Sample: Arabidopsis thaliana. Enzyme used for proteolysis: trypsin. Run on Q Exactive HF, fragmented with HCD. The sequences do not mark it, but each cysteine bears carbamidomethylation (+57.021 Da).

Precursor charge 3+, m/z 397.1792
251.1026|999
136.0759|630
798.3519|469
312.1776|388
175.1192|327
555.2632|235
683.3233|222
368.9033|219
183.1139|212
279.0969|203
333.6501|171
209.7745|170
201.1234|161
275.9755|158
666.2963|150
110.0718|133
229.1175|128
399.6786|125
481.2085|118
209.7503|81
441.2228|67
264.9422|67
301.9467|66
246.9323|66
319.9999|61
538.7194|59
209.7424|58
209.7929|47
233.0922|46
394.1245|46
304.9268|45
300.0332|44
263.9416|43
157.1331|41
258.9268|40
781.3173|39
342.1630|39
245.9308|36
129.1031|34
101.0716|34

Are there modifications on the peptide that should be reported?
No, nothing to report.

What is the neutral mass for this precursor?
The m/z less the proton mass (1.00728), all multiplied by 3, is 1188.516 Da.

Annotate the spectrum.
175.1192	y1 +R
312.1776	y2 +H
441.2228	y3 +E
555.2632	y4 +N
683.3233	y5 +Q
342.1630	y5²⁺
798.3519	y6 +D
399.6786	y6²⁺
481.2085	y7²⁺ +Y
538.7194	y8²⁺ +D
229.1175	b2 +LD
666.2963	y5-NH3
333.6501	y5-NH3²⁺
781.3173	y6-NH3
201.1234	a2
251.1026	internal-DY-CO
279.0969	internal-DY
394.1245	internal-DYD
101.0716	immonium Q
110.0718	immonium H
136.0759	immonium Y

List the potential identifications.
LDYDQNEHR - very strong

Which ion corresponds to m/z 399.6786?
You are looking at y6²⁺ at m/z 399.6786, which corresponds to the last 6 residues (DQNEHR), charge 2+.

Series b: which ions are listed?
b2.

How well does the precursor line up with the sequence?
Referenced to the computed m/z of 397.1793, the error is -0.2 ppm.

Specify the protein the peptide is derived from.
Alpha-amylase 1 (AMY1, Q8VZ56), residues 241 to 249; the same sequence is also encoded elsewhere (other genes: 2).